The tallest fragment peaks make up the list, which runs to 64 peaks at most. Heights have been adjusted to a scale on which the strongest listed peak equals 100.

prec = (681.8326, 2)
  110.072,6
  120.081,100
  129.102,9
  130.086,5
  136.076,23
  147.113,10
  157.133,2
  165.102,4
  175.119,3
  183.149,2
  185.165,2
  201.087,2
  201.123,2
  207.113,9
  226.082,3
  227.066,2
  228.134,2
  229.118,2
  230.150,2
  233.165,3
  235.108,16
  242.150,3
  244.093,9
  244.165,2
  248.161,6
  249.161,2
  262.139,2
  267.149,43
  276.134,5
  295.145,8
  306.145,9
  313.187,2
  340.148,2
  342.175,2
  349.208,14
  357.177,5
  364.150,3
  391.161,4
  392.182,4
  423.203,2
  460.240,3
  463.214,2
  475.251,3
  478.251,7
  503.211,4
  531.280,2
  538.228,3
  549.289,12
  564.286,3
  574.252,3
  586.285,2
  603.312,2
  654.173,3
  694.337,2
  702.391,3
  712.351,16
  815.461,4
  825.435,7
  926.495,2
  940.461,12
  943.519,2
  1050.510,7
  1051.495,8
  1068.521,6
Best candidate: FFQDIYAETTK - high, 99%
Modified residues: none; Formula: C64H91N13O20; Precursor error: +0.2 ppm; Backbone bonds with an ion: 9 of 10; Measured neutral mass: 1361.651 Da; Order taken from the database: none
Annotation:
120.081 F immonium
129.102 y1-H2O
130.086 y1-NH3
136.076 Y immonium
147.113 y1
201.087 internal AE
201.123 internal DI-CO
207.113 internal YA-CO
229.118 internal DI
230.150 y2-H2O
235.108 internal YA
244.093 internal QD
248.161 y2
267.149 a2
276.134 internal FQ
295.145 b2
349.208 y3
357.177 internal QDI
364.150 internal YAE
391.161 internal FQD
392.182 internal DIY
423.203 b3
460.240 y4-H2O
478.251 y4
531.280 y5-H2O
538.228 b4
549.289 y5
694.337 y6-H2O
712.351 y6
825.435 y7
940.461 y8
1050.510 y9-H2O
1051.495 y9-NH3
1068.521 y9

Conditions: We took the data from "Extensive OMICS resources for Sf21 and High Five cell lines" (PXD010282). Species in the dataset: Spodoptera frugiperda and Trichoplusia ni. Protease: trypsin. Processing: isotope clusters collapsed and converted to charge 1; other peaks left as measured.